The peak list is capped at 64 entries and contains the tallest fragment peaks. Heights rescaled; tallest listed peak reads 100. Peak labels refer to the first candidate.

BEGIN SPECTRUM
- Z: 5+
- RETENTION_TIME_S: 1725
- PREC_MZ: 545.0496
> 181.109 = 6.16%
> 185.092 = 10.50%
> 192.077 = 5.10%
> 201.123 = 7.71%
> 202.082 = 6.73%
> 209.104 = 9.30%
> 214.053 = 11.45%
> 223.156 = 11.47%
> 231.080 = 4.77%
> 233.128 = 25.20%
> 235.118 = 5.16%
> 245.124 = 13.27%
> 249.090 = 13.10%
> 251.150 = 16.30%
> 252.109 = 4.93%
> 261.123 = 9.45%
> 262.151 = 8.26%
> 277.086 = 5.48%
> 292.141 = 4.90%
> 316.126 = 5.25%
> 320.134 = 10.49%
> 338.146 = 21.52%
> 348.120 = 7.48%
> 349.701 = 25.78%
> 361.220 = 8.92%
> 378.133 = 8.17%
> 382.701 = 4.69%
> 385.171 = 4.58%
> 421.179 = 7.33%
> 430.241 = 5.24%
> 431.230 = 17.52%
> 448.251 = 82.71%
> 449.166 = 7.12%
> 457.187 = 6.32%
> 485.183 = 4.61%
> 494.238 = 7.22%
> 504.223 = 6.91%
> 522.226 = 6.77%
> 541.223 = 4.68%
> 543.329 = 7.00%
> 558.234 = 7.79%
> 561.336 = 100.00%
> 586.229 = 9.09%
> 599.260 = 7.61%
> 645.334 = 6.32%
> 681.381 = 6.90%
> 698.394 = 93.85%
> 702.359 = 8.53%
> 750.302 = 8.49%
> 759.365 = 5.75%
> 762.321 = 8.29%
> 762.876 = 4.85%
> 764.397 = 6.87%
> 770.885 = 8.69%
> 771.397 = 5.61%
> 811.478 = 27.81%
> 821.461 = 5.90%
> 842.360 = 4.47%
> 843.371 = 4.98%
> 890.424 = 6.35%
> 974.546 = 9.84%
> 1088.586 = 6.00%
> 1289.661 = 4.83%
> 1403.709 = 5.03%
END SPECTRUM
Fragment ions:
y2 +SR: 262.151
y3 +V: 361.220
y4 +S: 448.251
y5 +L: 561.336
y6 +H: 698.394
y6^2: 349.701
y7 +L: 811.478
y8 +Y: 974.546
y9 +N: 1088.586
y11 +SN: 1289.661
y11^2: 645.334
y12 +N: 1403.709
y12^2: 702.359
y13^2 +H: 770.885
b2 +TM[Oxidation]: 249.090
b3 +E: 378.133
b4 +A: 449.166
b5 +H: 586.229
y2-NH3: 245.124
y4-H2O: 430.241
y4-NH3: 431.230
y5-H2O: 543.329
b2-CH4SO: 185.092
b2-H2O: 231.080
b4-CH4SO: 385.171
a5: 558.234
internal-AH-CO: 181.109
internal-LS: 201.123
internal-NS: 202.082
internal-AH: 209.104
internal-LH-CO: 223.156
internal-PY-CO: 233.128
internal-HP: 235.118
internal-LH: 251.150
internal-HN: 252.109
internal-PY: 261.123
internal-M[Oxidation]E: 277.086
internal-NSN: 316.126
internal-EAH-H2O: 320.134
internal-EAH: 338.146
internal-M[Oxidation]EA: 348.120
internal-M[Oxidation]EAH: 485.183
Interpretation: TM[Oxidation]EAHPYSTM[Oxidation]HNSNNYLHLSVSR, high
PTMs: oxidation on M2 and oxidation on M10; Chemical formula: C114H173N35O39S2; Precursor error: +1.6 ppm; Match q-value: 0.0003; Residues whose order the peaks leave open: T1-M2, P6-M10, S13-N14, S22-R23

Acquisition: Proteins were cut into peptides with trypsin. Peptides were fragmented with HCD and the spectra were recorded on Q Exactive.